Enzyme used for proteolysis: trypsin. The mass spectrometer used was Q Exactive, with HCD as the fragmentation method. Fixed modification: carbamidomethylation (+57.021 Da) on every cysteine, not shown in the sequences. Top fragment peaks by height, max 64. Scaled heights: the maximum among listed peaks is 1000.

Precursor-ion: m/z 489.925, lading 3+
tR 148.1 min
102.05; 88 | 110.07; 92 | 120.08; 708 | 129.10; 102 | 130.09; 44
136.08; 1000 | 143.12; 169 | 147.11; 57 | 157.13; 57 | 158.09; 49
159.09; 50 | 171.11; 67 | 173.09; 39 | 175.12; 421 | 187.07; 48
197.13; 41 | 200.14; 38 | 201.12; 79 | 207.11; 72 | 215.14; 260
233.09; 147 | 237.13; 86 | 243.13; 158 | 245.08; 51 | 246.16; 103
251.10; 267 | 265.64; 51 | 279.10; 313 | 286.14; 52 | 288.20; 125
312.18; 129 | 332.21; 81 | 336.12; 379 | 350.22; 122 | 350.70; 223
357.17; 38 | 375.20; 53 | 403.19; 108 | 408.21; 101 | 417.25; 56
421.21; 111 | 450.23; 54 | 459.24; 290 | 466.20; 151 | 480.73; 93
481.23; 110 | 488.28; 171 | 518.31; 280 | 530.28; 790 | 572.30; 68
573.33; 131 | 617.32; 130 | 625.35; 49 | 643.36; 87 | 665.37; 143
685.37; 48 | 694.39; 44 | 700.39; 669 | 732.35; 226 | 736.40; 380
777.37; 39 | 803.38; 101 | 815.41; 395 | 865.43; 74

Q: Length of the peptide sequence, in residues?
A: The peptide is 13 residues long.

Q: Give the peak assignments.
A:
- 120.08: imm F
- 175.12: y1
- 518.31: b5
- 732.35: y6
- 488.28: y4
- 665.37: b6
- 617.32: y5
- 288.20: y2
- 350.22: b3
- 803.38: y7
- 110.07: imm H
- 102.05: imm E
- 237.13: b2
- 332.21: b3-H2O
- 158.09: y1-NH3

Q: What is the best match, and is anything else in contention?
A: HVLPAFADEAELR
Est. probability: 0.99

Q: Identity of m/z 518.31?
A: The identity of the m/z 518.31 peak is b5: the first 5 residues (HVLPA), charge 1+.

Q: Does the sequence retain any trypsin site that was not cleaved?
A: Missed sites: 0.

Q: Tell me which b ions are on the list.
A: b2, b3, b5 and b6.

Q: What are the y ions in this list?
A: y1, y2, y4, y5, y6 and y7.